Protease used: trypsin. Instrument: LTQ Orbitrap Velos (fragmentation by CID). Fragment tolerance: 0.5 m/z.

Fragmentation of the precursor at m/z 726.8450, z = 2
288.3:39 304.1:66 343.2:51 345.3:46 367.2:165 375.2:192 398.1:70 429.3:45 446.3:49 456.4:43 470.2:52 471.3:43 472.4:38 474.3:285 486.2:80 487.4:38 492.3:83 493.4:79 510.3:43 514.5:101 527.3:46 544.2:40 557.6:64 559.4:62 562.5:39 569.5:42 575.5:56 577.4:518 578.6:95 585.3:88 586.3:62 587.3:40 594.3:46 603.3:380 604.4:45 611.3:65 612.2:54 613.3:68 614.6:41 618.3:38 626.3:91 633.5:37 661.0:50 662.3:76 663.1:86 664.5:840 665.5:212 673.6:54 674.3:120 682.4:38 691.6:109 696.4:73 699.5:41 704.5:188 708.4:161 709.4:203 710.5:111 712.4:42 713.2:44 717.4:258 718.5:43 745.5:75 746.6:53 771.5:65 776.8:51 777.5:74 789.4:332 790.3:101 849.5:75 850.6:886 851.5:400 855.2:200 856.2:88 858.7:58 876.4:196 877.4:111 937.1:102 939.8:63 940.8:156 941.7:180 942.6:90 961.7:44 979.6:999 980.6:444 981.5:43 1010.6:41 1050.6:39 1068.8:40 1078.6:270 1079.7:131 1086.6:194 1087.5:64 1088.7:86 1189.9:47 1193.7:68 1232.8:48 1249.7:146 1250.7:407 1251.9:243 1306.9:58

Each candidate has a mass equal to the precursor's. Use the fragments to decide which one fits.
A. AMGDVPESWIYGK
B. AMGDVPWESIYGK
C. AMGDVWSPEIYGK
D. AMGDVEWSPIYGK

(D)
Counting the matched b and y ions gives 12 for A, 13 for B, 12 for C and 18 for D.

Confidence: 99%
Peak annotations: y_8 (979.6); y_7 (850.6); y_6 (664.5); y_5 (577.4); y_8 isotope (980.6); y_11 (1250.7); y_7 isotope (851.5); b_6 (603.3); b_7 (789.4); b_5 (474.3); y_9 (1078.6); y_6 isotope (665.5); b_8 (876.4); b_10 (1086.6); b_4 (375.2); y_3 (367.2); b_11 (1249.7); y_9 isotope (1079.7); b_8 isotope (877.4); y_12++ (691.6); b_7 isotope (790.3); y_5 isotope (578.6); b_6-H2O (585.3); y_10 (1193.7); b_7-H2O (771.5); b_10 isotope (1087.5); y_5-H2O (559.4); a_5 (446.3); y_11-H2O (1232.8); b_6 isotope (604.4)